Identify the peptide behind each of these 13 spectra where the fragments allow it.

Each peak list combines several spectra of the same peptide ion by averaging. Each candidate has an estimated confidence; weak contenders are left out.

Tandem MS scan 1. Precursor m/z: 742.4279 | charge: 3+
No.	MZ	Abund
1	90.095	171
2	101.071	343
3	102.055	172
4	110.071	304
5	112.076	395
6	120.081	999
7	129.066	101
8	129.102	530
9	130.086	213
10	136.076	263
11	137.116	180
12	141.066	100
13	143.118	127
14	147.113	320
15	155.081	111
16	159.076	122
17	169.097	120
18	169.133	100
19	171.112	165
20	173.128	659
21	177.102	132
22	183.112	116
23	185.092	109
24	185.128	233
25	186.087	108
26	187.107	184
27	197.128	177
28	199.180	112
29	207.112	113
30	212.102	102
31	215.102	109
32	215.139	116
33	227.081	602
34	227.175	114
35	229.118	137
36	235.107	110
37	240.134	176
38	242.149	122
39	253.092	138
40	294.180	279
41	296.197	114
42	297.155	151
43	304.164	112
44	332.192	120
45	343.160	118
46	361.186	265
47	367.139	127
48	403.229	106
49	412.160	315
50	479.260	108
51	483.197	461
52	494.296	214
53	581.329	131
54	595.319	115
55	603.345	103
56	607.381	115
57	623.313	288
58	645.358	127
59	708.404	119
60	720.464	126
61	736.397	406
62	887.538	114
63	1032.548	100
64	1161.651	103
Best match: GTVIDHIPAQIGFK(fo)LLSLFK
Estimated probability: 90%
Order not fixed by the main ion series: G1-T2, V3-H6, P8-Q10, I11-K14, S17-L18
Peak assignments: Imm-F (120.081), y1-H2O+ (129.102), b7+ (736.397), Imm-Q (101.071), y1+ (147.113), Imm-H (110.071), b6+ (623.313), y2+ (294.180), int(GFK(fo)) (361.186), y4+ (494.296), y1-NH3+ (130.086), b3-H2O+ (240.134), int(PAQ) (297.155), y6+ (720.464), b2+ (159.076), a7+ (708.404), a6+ (595.319), y5+ (607.381), int(IDHI) (479.260), b2-H2O+ (141.066), b10+ (1032.548)

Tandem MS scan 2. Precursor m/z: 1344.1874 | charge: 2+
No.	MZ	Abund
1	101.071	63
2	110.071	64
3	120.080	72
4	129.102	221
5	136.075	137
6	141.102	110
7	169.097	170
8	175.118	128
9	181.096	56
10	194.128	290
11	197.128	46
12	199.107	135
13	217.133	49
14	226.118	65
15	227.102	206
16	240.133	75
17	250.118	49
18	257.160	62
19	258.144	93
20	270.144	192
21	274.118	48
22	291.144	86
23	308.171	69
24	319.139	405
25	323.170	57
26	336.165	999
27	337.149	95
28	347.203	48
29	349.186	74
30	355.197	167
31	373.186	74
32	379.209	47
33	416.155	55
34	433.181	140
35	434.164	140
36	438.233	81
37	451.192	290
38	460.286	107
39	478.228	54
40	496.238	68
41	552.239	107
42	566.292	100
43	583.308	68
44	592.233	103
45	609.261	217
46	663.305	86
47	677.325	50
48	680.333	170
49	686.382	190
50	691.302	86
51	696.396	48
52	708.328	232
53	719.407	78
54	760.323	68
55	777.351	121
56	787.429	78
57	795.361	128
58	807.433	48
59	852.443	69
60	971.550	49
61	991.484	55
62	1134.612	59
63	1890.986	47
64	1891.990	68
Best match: AGTPEKLD(co2)LNPIGTGPFQLQQYQK
Estimated probability: 60%
Peak assignments: y1-H2O+ (129.102), Imm-Y (136.075), y4+ (566.292), y2-NH3+ (258.144), y3+ (438.233), Imm-F (120.080), a2+ (101.071), y2-H2O+ (257.160), y5-NH3+ (677.325), y6+ (807.433)

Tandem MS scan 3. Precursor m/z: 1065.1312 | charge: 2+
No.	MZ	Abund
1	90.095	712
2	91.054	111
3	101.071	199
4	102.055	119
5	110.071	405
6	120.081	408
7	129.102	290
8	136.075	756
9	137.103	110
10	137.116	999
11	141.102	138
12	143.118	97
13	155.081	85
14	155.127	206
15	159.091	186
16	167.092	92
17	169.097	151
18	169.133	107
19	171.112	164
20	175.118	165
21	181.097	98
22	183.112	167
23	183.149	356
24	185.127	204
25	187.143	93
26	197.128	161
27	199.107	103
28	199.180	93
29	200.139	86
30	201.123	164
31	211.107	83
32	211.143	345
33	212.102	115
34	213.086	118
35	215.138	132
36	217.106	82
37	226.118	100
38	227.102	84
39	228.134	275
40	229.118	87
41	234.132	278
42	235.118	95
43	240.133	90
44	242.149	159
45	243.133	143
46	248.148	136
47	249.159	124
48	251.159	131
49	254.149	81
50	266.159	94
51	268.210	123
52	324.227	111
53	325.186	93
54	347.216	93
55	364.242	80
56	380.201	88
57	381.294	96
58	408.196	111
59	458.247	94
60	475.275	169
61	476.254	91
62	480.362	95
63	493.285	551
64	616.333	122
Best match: LNK(+8)EPIIEYLNSNIVLLK(+8)
Estimated probability: 90%
Order not fixed by the main ion series: L1-N2, P5-I14
Peak assignments: y1-H2O+ (137.116), Imm-Y (136.075), b4+ (493.285), b2+ (228.134), y1+ (155.127), b4-H2O+ (475.275), y2+ (268.210), int(PIIEY) (616.333), Imm-E (102.055), int(PII) (324.227), y3+ (381.294), y4+ (480.362), b3-NH3+ (347.216), b4-NH3+ (476.254), int(NK(+8)E) (380.201), a2+ (200.139), b2-NH3+ (211.107), b3+ (364.242)

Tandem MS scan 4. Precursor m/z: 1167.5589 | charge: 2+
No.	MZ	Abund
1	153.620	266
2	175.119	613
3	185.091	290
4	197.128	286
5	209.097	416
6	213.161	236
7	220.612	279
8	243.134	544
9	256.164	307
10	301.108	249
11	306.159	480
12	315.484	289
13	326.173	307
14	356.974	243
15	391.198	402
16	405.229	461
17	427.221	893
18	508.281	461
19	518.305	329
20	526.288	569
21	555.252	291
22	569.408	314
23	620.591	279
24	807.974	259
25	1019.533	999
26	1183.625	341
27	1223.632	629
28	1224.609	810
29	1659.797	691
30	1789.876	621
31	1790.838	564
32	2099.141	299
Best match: ELTTVMSNSFGF(deam)GGTNATLVMR
Estimated probability: 90%
Order not fixed by the main ion series: E1-L2, T3-V5, S7-F10, G11-F12, G13-T18
Peak assignments: y10+ (1019.533), b4-H2O+ (427.221), y12+ (1224.609), y16+ (1659.797), y1+ (175.119), b5-H2O+ (526.288), y17+ (1790.838), b2+ (243.134), y2+ (306.159), y3+ (405.229), y4+ (518.305), b3-H2O+ (326.173), int(LV) (213.161)

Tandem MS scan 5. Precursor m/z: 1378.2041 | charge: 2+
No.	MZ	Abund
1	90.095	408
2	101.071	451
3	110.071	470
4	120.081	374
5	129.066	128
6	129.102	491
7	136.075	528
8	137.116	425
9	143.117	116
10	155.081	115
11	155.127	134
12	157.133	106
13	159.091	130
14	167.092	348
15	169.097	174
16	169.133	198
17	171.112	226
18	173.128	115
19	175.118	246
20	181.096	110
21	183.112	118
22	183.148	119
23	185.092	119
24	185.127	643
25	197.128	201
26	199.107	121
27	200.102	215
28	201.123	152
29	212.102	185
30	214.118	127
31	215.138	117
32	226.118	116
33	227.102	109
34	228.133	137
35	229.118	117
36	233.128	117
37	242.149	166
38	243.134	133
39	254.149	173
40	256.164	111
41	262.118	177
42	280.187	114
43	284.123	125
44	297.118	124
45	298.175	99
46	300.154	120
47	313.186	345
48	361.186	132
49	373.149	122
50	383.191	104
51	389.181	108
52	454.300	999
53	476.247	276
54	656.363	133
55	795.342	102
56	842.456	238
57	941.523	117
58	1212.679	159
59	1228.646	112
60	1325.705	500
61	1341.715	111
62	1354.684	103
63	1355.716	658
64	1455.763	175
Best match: IAQFNVVSEAH(cam)NEGTIVSVSDGVIR(cam)
Estimated probability: 35%
Not ruled out: IAQFNVVSEAHNE(cam)GTIVSVSDGVIR(cam) [10%]; IAQFNVVSE(cam)AHNEGTIVSVSDGVIR(cam) [5%]
Peak assignments under the best match: b2+ (185.127), Imm-H (110.071), Imm-Q (101.071), Imm-F (120.081), b3+ (313.186), b8-NH3+ (842.456), b6-NH3+ (656.363), a2+ (157.133)

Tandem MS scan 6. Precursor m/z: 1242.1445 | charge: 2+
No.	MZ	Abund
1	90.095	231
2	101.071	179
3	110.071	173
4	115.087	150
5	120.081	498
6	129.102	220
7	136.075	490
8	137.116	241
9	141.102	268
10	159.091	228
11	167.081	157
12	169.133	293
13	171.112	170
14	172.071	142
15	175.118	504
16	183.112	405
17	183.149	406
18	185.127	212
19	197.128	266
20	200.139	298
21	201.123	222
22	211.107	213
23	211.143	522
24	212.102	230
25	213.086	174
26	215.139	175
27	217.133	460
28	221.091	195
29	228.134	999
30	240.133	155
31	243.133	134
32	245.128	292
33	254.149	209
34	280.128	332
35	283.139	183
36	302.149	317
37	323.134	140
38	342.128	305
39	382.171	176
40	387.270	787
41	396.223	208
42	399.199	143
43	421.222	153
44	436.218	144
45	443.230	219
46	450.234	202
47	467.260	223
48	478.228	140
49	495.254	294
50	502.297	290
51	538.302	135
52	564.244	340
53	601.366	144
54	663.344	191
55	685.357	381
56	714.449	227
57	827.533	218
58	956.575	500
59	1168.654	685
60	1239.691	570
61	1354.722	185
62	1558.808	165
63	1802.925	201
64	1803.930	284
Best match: LNIGNPAPF(deam)GFDAPDEILVDVIR
Estimated probability: 99%
Order not fixed by the main ion series: L1-N2, I3-F9, G10-F11, P14-D15, V21-I22
Peak assignments: b2+ (228.134), y3+ (387.270), y10+ (1168.654), y11+ (1239.691), y1+ (175.118), y8+ (956.575), Imm-F (120.081), int(PDE) (342.128), a2+ (200.139), b5-NH3+ (495.254), y4+ (502.297), y6+ (714.449), y7+ (827.533), b2-NH3+ (211.107), b7-NH3+ (663.344), y12+ (1354.722), int(NPA) (283.139), y14+ (1558.808), y5+ (601.366), int(NIGN) (399.199)

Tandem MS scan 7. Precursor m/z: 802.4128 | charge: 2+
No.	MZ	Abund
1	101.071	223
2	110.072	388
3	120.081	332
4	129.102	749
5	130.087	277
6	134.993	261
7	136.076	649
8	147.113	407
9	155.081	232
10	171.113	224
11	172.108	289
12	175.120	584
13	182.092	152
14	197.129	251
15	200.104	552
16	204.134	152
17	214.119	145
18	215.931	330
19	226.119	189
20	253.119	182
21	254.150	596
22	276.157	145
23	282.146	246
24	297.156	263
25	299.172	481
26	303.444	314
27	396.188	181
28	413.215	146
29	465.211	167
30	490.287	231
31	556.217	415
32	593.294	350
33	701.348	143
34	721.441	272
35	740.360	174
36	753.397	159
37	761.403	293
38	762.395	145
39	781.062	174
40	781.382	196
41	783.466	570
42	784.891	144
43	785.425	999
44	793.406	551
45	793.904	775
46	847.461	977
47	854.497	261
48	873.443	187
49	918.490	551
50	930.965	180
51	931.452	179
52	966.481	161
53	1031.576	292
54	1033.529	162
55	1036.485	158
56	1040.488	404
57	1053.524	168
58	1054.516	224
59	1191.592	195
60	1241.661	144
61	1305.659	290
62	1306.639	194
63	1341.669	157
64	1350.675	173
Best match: QAVNC(cam)LAPM(ox)ITLEK
Estimated probability: 99%
Order not fixed by the main ion series: Q1-A2, P8-I10, T11-L12
Peak assignments: y7+ (847.461), parent-NH3++ (793.904), y1-H2O+ (129.102), y7-CH4SO+ (783.466), b2+ (200.104), y8+ (918.490), parent-H2O++ (793.406), b3+ (299.172), b5-NH3+ (556.217), y1+ (147.113), y9+ (1031.576), y11+ (1305.659), a2+ (172.108), y1-NH3+ (130.087), y8-CH4SO+ (854.497), b3-NH3+ (282.146), y4+ (490.287), a1+ (101.071), b4-NH3+ (396.188), b2-H2O+ (182.092), b4+ (413.215), y2+ (276.157), y11-CH4SO+ (1241.661), int(PM(ox)ITLE) (701.348)

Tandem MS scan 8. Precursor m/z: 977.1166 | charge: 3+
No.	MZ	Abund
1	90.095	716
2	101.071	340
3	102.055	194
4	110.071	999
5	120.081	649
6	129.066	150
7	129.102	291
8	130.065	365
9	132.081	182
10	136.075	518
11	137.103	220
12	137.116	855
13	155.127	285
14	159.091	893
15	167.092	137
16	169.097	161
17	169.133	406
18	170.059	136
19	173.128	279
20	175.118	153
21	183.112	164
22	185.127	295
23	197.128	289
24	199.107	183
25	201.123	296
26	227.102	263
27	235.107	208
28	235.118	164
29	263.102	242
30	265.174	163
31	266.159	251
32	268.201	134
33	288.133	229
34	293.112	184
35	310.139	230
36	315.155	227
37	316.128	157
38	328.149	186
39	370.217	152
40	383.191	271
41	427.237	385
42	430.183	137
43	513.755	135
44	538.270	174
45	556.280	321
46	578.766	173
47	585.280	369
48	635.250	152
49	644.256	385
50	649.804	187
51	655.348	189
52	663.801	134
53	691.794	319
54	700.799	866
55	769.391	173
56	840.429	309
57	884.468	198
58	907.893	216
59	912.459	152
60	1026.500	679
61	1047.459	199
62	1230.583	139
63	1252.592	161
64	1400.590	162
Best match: ISGEEDR(+10)YSHTDLWDFQANVEGSQK(+8)
Estimated probability: 99%
Order not fixed by the main ion series: I1-S2, G3-S9, H10-D12, L13-W14, F16-Q17, S23-Q24
Peak assignments: Imm-H (110.071), Imm-W (159.091), b12++ (700.799), y1-H2O+ (137.116), Imm-F (120.081), Imm-Y (136.075), y4+ (427.237), Imm-Q (101.071), y5+ (556.280), b12-H2O++ (691.794), y8+ (840.429), b2+ (201.123), y1+ (155.127), a2+ (173.128), y2-NH3+ (266.159), int(DF) (263.102), b15++ (907.893), int(DF-CO) (235.107), b9+ (1047.459), Imm-E (102.055), y6+ (655.348), y5-H2O+ (538.270), y7+ (769.391), b2-H2O+ (183.112), y2-H2O+ (265.174), b12+ (1400.590), y3+ (370.217), y11+ (1230.583)

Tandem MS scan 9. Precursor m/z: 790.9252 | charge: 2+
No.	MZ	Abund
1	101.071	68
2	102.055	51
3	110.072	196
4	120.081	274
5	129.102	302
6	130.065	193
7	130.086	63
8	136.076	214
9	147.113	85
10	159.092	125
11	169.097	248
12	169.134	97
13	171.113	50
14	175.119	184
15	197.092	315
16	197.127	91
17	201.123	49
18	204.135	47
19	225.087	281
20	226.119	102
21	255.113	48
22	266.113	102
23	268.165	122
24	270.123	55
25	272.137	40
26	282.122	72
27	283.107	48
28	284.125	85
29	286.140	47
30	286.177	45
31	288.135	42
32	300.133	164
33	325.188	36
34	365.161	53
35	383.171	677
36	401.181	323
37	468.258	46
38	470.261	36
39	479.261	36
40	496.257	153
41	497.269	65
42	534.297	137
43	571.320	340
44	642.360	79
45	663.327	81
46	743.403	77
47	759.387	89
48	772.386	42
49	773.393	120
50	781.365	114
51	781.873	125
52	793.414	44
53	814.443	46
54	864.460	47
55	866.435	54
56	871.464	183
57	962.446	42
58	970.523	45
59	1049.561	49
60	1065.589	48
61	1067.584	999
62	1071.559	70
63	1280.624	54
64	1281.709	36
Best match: (ac)-AWTIPVGATAPQAAGK
Estimated probability: 99%
Order not fixed by the main ion series: A1-W2, P11-A14
Peak assignments: y12+ (1067.584), b3-H2O+ (383.171), y6+ (571.320), b3+ (401.181), y1-H2O+ (129.102), int(AP) (169.097), y10+ (871.464), b2+ (300.133), b4-H2O+ (496.257), y12++ (534.297), Imm-W (159.092), int(PQ) (226.119), int(PV-CO) (169.134), int(PV) (197.127), y1+ (147.113), y7+ (642.360), y8+ (743.403), b2-H2O+ (282.122), Imm-Q (101.071), int(PVGATA) (497.269), y1-NH3+ (130.086), int(WT-H2O) (270.123), y12-H2O+ (1049.561), y2+ (204.135), y9+ (814.443), y11+ (970.523), int(WT) (288.135), a2+ (272.137), y14+ (1281.709), int(PVGA) (325.188)

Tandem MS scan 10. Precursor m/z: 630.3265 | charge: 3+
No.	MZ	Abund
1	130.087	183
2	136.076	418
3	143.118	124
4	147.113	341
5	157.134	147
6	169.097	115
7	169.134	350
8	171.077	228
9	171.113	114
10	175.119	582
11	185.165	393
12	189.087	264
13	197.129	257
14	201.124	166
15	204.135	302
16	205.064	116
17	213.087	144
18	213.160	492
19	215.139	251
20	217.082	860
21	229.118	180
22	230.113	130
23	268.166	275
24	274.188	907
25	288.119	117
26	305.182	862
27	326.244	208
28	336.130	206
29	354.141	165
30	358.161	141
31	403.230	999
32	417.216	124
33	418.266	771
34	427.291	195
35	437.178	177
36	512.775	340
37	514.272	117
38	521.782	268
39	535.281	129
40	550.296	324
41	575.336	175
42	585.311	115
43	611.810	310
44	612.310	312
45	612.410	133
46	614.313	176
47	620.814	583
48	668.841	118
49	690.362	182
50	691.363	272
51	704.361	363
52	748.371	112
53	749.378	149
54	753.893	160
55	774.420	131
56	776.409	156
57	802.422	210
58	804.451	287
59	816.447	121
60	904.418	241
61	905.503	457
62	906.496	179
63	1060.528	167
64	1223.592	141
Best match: (me2)-ADAPVALYGNDKDVDAVK
Estimated probability: 90%
Order not fixed by the main ion series: A1-A3, G9-V17
Peak assignments: Imm-Y (136.076), y13++ (704.361), y1+ (147.113), y15++ (802.422), y1-NH3+ (130.087), y10+ (1060.528), y14++ (753.893), y11+ (1223.592), y15+++ (535.281), y12++ (668.841)

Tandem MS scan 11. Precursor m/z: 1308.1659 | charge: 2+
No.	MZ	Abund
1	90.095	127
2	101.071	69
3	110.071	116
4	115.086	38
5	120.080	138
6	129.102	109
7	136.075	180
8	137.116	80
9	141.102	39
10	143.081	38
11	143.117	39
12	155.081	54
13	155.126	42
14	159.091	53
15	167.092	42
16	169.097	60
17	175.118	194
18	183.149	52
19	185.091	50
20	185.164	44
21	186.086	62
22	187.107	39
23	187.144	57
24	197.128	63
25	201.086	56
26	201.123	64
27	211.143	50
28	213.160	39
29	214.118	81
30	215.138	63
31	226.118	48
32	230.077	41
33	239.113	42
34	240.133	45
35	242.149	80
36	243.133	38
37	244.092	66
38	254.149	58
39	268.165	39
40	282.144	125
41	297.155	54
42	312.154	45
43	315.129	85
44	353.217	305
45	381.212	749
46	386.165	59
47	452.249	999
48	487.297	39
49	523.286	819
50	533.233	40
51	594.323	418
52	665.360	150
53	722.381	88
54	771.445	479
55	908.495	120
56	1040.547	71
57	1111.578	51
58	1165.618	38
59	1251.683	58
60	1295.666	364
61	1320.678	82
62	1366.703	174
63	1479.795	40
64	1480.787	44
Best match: QAVVAAAAGADFIAPSAAM(ox)DGQVQAIR
Estimated probability: 60%
Peak assignments: b5-NH3+ (452.249), b6-NH3+ (523.286), b4-NH3+ (381.212), y7+ (771.445), b7-NH3+ (594.323), y13-CH4SO+ (1295.666), y1+ (175.118), y14-CH4SO+ (1366.703), b8-NH3+ (665.360), Imm-F (120.080), b3-NH3+ (282.144), b9-NH3+ (722.381), int(AGAD) (315.129), int(AAA) (214.118), int(VAA) (242.149), y10-CH4SO+ (1040.547), a1+ (101.071), int(GAD) (244.092), int(GQ) (186.086), int(AP) (169.097), y11-CH4SO+ (1111.578), int(PS) (185.091), y15-CH4SO+ iso1 (1480.787), y15-CH4SO+ (1479.795), y4+ (487.297), int(AP-CO) (141.102), int(AA) (143.081), int(AA-CO) (115.086)

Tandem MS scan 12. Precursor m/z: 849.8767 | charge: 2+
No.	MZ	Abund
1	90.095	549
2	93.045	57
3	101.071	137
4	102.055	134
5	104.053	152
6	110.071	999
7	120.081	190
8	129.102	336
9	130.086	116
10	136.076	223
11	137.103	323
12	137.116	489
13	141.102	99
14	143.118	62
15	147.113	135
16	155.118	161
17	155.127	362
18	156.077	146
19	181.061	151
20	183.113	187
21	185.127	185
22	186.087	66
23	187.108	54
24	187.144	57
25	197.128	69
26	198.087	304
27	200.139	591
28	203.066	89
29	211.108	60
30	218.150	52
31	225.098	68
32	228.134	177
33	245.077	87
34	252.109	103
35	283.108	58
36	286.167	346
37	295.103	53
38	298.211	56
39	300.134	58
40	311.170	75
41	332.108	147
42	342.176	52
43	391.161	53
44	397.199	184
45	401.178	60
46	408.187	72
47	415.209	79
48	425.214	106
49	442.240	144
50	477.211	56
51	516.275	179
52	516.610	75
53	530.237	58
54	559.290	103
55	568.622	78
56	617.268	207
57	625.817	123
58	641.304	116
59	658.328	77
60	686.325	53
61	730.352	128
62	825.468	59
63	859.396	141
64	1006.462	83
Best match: NLNM(cam)NFELSDEM(cam)K
Estimated probability: 60%
Not ruled out: NLNM(cam)NFELSDE(cam)MK [10%]; NLNM(cam)NFELSD(cam)EMK [10%]; NLNM(cam)NFE(cam)LSDEMK [10%]
Peak assignments under the best match: a2+ (200.139), y1-H2O+ (129.102), Imm-F (120.081), b2+ (228.134), Imm-M (104.053), y1+ (147.113), Imm-E (102.055), y1-NH3+ (130.086), b2-NH3+ (211.108), b4+ (530.237), b3+ (342.176)

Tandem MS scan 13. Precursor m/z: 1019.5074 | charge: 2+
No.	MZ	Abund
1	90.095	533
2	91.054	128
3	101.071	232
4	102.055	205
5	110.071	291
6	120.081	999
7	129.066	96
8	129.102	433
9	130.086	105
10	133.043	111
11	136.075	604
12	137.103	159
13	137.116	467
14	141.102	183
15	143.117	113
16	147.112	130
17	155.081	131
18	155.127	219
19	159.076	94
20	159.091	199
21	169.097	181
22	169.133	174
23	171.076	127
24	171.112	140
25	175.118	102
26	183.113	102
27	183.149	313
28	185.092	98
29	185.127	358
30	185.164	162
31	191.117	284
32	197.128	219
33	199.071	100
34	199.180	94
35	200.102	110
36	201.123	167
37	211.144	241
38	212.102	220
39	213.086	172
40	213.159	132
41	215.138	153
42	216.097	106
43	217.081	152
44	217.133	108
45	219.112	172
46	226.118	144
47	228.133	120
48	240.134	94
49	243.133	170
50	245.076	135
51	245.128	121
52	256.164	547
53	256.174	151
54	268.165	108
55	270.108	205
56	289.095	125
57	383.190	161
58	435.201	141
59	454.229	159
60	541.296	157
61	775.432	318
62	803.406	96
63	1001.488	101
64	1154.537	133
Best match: EAQSEIILNANAQDVADAR(+10)
Estimated probability: 60%
Peak assignments: y2+ (256.164), y1+ (185.127), Imm-Q (101.071), a1+ (102.055), y5+ (541.296), y11+ (1154.537), y15-NH3++ (803.406)

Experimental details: Source organism: Escherichia coli. Fragmentation was carried out by HCD.